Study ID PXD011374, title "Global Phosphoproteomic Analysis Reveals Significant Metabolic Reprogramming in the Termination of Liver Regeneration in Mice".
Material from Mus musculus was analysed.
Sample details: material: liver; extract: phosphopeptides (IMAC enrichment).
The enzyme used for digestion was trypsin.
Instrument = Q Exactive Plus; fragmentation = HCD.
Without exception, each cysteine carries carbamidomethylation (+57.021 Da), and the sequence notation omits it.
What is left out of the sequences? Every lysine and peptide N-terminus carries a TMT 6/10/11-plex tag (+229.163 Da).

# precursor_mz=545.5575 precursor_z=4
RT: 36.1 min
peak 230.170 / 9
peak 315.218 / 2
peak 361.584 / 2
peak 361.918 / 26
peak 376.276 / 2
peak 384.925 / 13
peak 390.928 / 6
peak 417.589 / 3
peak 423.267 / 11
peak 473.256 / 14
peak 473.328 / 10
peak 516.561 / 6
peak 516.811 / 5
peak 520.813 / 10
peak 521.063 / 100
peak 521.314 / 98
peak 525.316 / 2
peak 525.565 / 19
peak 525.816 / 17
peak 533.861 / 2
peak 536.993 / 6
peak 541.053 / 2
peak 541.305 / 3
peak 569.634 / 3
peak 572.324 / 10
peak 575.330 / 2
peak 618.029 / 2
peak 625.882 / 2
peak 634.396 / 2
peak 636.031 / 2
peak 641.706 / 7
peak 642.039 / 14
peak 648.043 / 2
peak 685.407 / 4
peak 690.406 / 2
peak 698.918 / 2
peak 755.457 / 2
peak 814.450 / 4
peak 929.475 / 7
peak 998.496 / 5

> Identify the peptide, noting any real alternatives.
AGDVLEDS(+79.97)PKRPK
Assignment confidence: confident
Other contenders: nothing close

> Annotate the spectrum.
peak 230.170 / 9 tag ion
peak 315.218 / 2 y3++
peak 361.584 / 2 n/a
peak 361.918 / 26 y5+++
peak 376.276 / 2 y1
peak 384.925 / 13 n/a
peak 390.928 / 6 n/a
peak 417.589 / 3 y6+++
peak 423.267 / 11 n/a
peak 473.256 / 14 b3
peak 473.328 / 10 y2
peak 516.561 / 6 n/a
peak 516.811 / 5 n/a
peak 520.813 / 10 n/a
peak 521.063 / 100 precursor-H3PO4++++
peak 521.314 / 98 precursor-H3PO4++++ isotope
peak 525.316 / 2 n/a
peak 525.565 / 19 n/a
peak 525.816 / 17 n/a
peak 533.861 / 2 y5-NH3++
peak 536.993 / 6 n/a
peak 541.053 / 2 precursor-H2O++++
peak 541.305 / 3 precursor-NH3++++
peak 569.634 / 3 b11+++
peak 572.324 / 10 b4
peak 575.330 / 2 n/a
peak 618.029 / 2 n/a
peak 625.882 / 2 n/a
peak 634.396 / 2 y7-H3PO4++
peak 636.031 / 2 n/a
peak 641.706 / 7 n/a
peak 642.039 / 14 n/a
peak 648.043 / 2 n/a
peak 685.407 / 4 b5
peak 690.406 / 2 n/a
peak 698.918 / 2 y8-H3PO4++
peak 755.457 / 2 y9-H3PO4++
peak 814.450 / 4 b6
peak 929.475 / 7 b7
peak 998.496 / 5 b8-H3PO4

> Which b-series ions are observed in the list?
b3, b4, b5, b6, b7 and b11.

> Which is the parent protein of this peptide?
Hepatoma-derived growth factor (Hdgf, P51859), residues 158 to 170.